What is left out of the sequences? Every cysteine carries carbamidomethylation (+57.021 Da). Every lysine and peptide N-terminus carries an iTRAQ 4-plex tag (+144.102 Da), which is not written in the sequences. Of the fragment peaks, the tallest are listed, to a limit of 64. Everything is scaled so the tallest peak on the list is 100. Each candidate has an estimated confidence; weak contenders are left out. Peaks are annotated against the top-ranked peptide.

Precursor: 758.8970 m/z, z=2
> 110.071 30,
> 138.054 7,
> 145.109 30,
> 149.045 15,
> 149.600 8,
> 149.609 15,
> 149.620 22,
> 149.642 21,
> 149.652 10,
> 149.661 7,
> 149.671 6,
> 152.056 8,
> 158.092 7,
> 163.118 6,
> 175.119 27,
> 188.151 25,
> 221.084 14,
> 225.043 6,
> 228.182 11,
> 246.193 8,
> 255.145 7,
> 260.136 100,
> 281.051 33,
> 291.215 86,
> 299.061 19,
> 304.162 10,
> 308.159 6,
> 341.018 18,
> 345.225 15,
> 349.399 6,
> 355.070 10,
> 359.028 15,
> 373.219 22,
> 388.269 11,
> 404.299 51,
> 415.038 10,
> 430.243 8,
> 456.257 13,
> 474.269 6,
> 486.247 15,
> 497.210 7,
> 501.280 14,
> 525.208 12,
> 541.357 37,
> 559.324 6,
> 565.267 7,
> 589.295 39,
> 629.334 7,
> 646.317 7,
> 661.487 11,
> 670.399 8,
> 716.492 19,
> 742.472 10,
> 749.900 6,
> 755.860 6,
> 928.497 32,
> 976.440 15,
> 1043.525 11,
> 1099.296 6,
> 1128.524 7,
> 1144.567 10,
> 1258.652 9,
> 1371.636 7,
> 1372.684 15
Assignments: 291.215 = y1; 404.299 = y2; 541.357 = y3; 670.399 = y4; 928.497 = y7; 1043.525 = y8; 1144.567 = y9; 629.334 = y10(2+); 260.136 = b1; 373.219 = b2; 474.269 = b3; 589.295 = b4; 646.317 = b5; 976.440 = b8; 456.257 = b3-18; 345.225 = a2; 110.071 = H immonium; 145.109 = intact tag
Putative IDs: {"DITDGNSEHLK": "99%"}
Modified residues: only the fixed ones; Formula: C58[13C]6H105N17[15N]2O23; Calculated mass: 1515.7773 Da; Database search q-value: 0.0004; Measured neutral mass: 1515.779 Da; Specificity: one end was not made by the enzyme; Residues the ladder does not order: N6-S7

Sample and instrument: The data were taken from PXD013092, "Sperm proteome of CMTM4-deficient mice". The sample was prepared from Mus musculus. Peptides were produced with trypsin as the protease. MS instrument: Q Exactive.